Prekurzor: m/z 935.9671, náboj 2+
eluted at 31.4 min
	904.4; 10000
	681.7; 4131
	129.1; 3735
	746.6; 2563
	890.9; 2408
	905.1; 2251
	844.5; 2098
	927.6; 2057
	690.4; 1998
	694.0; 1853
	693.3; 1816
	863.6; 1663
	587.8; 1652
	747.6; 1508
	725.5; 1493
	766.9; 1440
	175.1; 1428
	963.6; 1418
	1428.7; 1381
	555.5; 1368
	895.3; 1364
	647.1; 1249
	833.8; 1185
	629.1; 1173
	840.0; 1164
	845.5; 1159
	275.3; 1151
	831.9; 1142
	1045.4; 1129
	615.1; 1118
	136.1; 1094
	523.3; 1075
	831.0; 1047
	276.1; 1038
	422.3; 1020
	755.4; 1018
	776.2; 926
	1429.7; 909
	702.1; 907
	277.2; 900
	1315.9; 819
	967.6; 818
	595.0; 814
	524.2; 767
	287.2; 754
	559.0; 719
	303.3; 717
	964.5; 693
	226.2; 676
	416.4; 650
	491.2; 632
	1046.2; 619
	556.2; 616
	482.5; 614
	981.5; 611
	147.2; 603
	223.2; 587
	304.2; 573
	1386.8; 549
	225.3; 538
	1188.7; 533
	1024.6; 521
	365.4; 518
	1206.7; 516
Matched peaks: 147.2 y1 +K; 275.3 y2 +K; 422.3 y3 +F; 755.4 y6 +GFE; 963.6 y8 +HA; 482.5 y8++; 1206.7 y11 +GAD; 1045.4 b9; 523.3 b9++; 559.0 b10++ +A; 725.5 b13++ +GFE; 129.1 y1-H2O; 1188.7 y11-H2O; 595.0 y11-H2O++; 287.2 b2-NH3; 136.1 immonium Y; 964.5 y8 M+1; 1046.2 b9 M+1
ID: M[+15.9949]RVYVGADHAGFEFKK
Certainty: very high
Calculated monoisotopic mass: 1869.9196 Da
Error: +0.0 ppm
Cleavages seen: 7 of 15
Measured neutral mass: 1869.920 Da

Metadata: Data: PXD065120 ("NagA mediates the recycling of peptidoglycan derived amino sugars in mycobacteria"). The specimen is from Mycolicibacterium smegmatis. Peptides were generated by digestion with trypsin. Run on Orbitrap Fusion. MS2 resolution: low (0.5 m/z tolerance).